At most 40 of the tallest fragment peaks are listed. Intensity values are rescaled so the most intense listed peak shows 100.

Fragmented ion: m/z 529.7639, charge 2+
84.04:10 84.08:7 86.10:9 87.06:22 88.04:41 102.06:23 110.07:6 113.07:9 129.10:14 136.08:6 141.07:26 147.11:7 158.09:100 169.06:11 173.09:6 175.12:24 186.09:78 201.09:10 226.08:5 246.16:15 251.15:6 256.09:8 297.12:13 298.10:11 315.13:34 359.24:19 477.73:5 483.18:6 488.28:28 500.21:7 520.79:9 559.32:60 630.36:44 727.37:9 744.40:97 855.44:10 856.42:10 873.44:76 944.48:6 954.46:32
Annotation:
175.12  y1
246.16  y2
359.24  y3
488.28  y4
559.32  y5
630.36  y6
744.40  y7
873.44  y8
944.48  y9
186.09  b2
315.13  b3
500.21  b5
727.37  y7-17
855.44  y8-18
856.42  y8-17
169.06  b2-17
297.12  b3-18
298.10  b3-17
483.18  b5-17
87.06  a1
158.09  a2
173.09  internal-AE-28
201.09  internal-AE
84.04  imm(E-18)
86.10  imm(L/I)
102.06  imm(E)
Matches:
1. NAENAAELAR (prob. 0.99)
Modified residues: none
Theoretical neutral mass: 1057.5152 Da
Cleavages seen: 9 of 9
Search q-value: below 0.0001
Protein match: Tryptophan synthase alpha chain (trpA, A0ABX6ELJ0)
Measured neutral mass: 1057.513 Da
Order not shown by the fragments: none

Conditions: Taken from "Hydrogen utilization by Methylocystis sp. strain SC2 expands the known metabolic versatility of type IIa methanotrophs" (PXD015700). Sample origin: Methylocystis hydrogenophila. Sample conditions: strain: SC2; material: cells. The enzyme used for digestion was trypsin. Measured on Q Exactive.